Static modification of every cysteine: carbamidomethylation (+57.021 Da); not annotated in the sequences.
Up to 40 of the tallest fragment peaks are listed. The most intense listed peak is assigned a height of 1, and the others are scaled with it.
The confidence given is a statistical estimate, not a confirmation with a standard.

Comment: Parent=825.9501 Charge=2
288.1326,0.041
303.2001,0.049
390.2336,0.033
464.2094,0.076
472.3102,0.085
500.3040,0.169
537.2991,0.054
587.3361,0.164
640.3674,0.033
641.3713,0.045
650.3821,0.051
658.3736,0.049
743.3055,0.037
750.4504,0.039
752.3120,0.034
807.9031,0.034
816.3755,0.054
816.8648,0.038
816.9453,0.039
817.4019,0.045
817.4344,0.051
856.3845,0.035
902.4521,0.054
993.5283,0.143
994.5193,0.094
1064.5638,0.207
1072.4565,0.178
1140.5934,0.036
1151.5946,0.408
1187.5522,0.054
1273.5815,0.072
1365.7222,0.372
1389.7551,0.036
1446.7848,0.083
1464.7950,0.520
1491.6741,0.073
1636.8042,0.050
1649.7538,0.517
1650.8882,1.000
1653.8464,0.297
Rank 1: SVVK[+86.0368]SADEVLFSGVK
Certainty: 90%
Modifications: hydroxyisobutyrylation on K4 | Chemical formula: C74H123N17O25 | Theoretical neutral mass: 1649.8876 Da | Mass error: -1.2 ppm | Intensity explained: 65% | Backbone bonds with an ion: 10 of 14 | Protein: Sorting nexin-5 (Snx5, Q9D8U8) | Location: 189-203 | Measured neutral mass: 1649.886 Da
Matched peaks:
* 303.2001 = y3
* 390.2336 = y4
* 537.2991 = y5
* 650.3821 = y6
* 993.5283 = y9
* 1064.5638 = y10
* 1151.5946 = y11
* 1365.7222 = y12
* 1464.7950 = y13
* 500.3040 = b4
* 587.3361 = b5
* 658.3736 = b6
* 902.4521 = b8
* 1446.7848 = y13-H2O
* 640.3674 = b6-H2O
* 472.3102 = a4
* 816.9453 = prec-H2O²⁺
* 817.4344 = prec-NH3²⁺
* 1650.8882 = prec

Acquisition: Species: Mus musculus. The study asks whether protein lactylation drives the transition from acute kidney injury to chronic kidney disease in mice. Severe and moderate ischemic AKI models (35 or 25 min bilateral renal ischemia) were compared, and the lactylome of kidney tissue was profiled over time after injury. Conditions of this sample: material: kidney. Proteins were digested with trypsin. The mass spectrometer was timsTOF Pro. Note that fragments of known charge are reported as if singly charged.